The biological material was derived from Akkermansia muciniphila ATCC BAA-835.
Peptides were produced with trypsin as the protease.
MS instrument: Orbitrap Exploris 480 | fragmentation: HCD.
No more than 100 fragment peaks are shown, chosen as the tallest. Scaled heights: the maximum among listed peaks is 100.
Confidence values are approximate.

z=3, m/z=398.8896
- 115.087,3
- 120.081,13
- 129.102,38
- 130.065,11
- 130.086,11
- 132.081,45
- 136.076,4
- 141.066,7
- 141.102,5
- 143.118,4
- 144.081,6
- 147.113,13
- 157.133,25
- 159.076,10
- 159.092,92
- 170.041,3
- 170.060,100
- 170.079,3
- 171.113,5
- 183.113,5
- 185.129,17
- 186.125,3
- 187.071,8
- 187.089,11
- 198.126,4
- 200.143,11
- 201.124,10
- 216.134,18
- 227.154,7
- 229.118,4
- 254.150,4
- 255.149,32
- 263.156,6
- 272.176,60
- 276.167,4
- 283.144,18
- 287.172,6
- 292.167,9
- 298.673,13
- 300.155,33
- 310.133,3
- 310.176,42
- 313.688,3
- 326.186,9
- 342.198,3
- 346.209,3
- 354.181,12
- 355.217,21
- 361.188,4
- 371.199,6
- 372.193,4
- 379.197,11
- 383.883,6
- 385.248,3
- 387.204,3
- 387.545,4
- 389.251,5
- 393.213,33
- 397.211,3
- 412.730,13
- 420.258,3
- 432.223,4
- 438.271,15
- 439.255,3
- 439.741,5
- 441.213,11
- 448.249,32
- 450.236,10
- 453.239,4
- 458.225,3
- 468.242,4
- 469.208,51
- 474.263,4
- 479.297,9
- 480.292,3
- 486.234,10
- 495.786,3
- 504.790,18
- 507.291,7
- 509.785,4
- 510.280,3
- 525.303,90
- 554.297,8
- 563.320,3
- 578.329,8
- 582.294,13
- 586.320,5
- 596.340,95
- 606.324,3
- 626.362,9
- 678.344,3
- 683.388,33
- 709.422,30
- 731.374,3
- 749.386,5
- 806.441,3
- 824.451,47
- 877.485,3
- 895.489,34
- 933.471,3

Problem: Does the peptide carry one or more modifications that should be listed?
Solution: Nope.

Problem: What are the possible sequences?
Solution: WIADLASKYK (secure)

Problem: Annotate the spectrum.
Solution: y1+ 147.113 | y2+ 310.176 | y3+ 438.271 | y4+ 525.303 | y4++ 263.156 | y5+ 596.340 | y5++ 298.673 | y6+ 709.422 | y6++ 355.217 | y7+ 824.451 | y7++ 412.730 | y8+ 895.489 | y8++ 448.249 | y9++ 504.790 | b4+ 486.234 | y1-H2O+ 129.102 | y1-NH3+ 130.086 | y2-H2O+ 292.167 | y3-H2O+ 420.258 | y4-H2O+ 507.291 | y4-H2O++ 254.150 | y5-H2O+ 578.329 | y6-H2O++ 346.209 | y7-H2O+ 806.441 | y8-H2O+ 877.485 | y9-H2O++ 495.786 | a2+ 272.176 | prec-NH3+++ 393.213 | internal AS-H2O 141.066 | internal IA-CO 157.133 | internal AS 159.076 | internal IA 185.129 | internal AD 187.071 | internal DL-CO 201.124 | internal SK 216.134 | internal DL 229.118 | internal ASK 287.172 | internal IAD 300.155 | internal SKY-H2O 361.188 | internal SKY 379.197 | internal ASKY 450.236 | Y immonium 136.076 | W immonium 159.092

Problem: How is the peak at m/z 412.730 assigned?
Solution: The ion at m/z 412.730 is y7++, corresponding to the last 7 residues (DLASKYK), charge 2+.